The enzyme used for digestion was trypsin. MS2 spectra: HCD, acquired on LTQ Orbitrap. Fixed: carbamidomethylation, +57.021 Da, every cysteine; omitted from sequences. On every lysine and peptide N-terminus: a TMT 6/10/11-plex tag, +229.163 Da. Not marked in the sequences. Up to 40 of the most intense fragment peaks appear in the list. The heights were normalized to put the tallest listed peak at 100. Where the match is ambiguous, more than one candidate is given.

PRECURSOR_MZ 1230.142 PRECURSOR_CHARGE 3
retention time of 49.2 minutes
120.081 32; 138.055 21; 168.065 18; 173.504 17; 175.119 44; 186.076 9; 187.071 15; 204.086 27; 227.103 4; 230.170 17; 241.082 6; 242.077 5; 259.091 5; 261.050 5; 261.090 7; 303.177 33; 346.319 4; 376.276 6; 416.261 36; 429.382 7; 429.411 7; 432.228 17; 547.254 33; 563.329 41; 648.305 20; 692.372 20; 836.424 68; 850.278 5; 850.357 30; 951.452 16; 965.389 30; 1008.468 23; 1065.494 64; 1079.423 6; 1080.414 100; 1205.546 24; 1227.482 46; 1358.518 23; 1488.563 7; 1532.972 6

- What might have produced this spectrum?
  SDDTSDDDFMEEGGEEDGGSDGM[Oxidation]GGDGSEFLQR
Est. probability: 90%
Also possible: SDDTSDDDFM[Oxidation]EEGGEEDGGSDGMGGDGSEFLQR (prob. 5%)

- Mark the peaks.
  175.119 [y1+], 303.177 [y2+], 416.261 [y3+], 563.329 [y4+], 692.372 [y5+], 836.424 [y7+], 951.452 [y8+], 1008.468 [y9+], 1065.494 [y10+], 432.228 [b2+], 547.254 [b3+], 648.305 [b4+], 850.357 [b6+], 965.389 [b7+], 1080.414 [b8+], 1227.482 [b9+], 1358.518 [b10+], 1205.546 [y12-CH4SO+], 187.071 [int EG], 241.082 [int EE-H2O], 259.091 [int EE], 261.090 [int ME], 120.081 [Imm-F], 230.170 [tag ion]

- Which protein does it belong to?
  Protein HEXIM1 (HEXIM1, O94992), residues 233 to 265.

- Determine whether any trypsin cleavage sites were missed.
  None were missed.

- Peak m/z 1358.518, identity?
  m/z 1358.518, ion b10+, the first 10 residues (SDDTSDDDFM), charge 1+.

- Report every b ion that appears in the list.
  b2, b3, b4, b6, b7, b8, b9 and b10.